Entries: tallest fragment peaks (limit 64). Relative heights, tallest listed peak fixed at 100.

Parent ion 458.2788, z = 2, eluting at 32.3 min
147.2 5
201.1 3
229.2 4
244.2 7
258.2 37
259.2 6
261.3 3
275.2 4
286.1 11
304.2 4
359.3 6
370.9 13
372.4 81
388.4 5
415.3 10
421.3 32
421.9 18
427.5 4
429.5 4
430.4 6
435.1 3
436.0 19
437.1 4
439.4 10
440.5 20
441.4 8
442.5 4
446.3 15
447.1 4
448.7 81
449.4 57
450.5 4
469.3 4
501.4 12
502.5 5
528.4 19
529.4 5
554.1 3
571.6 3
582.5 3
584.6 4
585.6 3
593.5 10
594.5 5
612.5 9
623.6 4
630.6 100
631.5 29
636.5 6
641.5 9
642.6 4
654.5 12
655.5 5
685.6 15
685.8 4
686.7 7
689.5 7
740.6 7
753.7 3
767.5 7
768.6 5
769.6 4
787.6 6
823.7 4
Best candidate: [Carbamidomethyl]-DIELLKK
Est. probability: 0.70
Next best: D[Carbamidomethyl]IELLKK, probability 0.20
The doubt is over which residue is modified.
Matched peaks under the best match: {"147.2": "y1", "258.2": "a2", "275.2": "y2", "286.1": "b2", "372.4": "y6^2", "388.4": "y3", "415.3": "b3", "501.4": "y4", "502.5": "y4+i", "528.4": "b4", "529.4": "b4+i", "612.5": "y5-H2O", "630.6": "y5", "631.5": "y5+i", "641.5": "b5", "642.6": "b5+i"}

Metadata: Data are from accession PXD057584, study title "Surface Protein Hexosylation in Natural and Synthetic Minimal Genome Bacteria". Organisms in this study: Mycoplasmoides genitalium G37 and Mycoplasma mycoides subsp. capri str. GM12. Experimental condition: strain: JCVI-Syn3A; material: membrane-enriched cell fraction; genotype: synthetic minimal genome; medium: SP4 medium with 3 mg/mL maltose; time: stationary phase; extract: trypsin/Lys-C digest, C18 cleanup. The enzyme used for digestion was trypsin. The measurements were made on LTQ Orbitrap Velos Pro. Fragments were measured at unit resolution, so match them within 0.5 m/z.